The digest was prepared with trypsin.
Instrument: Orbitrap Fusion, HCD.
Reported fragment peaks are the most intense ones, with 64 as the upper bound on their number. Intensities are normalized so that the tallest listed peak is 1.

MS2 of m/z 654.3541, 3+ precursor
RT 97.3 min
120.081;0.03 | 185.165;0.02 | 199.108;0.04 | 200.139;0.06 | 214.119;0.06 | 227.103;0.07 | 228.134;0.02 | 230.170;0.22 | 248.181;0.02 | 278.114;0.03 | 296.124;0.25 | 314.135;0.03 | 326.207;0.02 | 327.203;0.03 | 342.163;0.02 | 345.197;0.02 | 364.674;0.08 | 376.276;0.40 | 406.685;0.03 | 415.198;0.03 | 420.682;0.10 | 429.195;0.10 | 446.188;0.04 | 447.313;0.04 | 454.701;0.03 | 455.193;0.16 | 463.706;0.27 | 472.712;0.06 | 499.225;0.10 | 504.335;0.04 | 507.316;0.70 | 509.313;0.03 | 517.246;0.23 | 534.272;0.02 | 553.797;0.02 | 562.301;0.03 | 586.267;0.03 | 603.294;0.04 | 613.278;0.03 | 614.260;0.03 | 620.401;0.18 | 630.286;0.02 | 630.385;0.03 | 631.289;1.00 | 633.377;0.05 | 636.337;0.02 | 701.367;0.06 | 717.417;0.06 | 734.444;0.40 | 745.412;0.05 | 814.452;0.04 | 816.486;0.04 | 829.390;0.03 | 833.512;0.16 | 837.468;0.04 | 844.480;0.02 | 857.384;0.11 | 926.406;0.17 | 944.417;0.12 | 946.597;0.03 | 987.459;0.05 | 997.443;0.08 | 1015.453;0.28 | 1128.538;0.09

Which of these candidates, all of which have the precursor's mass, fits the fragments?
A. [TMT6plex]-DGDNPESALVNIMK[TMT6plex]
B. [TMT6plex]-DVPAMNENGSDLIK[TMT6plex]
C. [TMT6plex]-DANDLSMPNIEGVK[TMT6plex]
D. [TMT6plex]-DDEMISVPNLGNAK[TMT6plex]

A = [TMT6plex]-DGDNPESALVNIMK[TMT6plex]. The b and y ions that match come to 13 for A, 2 for B, 2 for C and 3 for D.

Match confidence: 0.99
Assignments:
376.276 y1
507.316 y2
620.401 y3
734.444 y4
833.512 y5
946.597 y6
345.197 b1
517.246 b3
631.289 b4
857.384 b6
944.417 b7
1015.453 b8
1128.538 b9
717.417 y4-NH3
816.486 y5-NH3
613.278 b4-H2O
614.260 b4-NH3
926.406 b7-H2O
997.443 b8-H2O
603.294 a4
829.390 a6
987.459 a8
199.108 int PE-CO
200.139 int NI-CO
214.119 int VN
227.103 int PE
228.134 int NI
296.124 int PES-H2O
314.135 int PES
327.203 int LVN
230.170 whole tag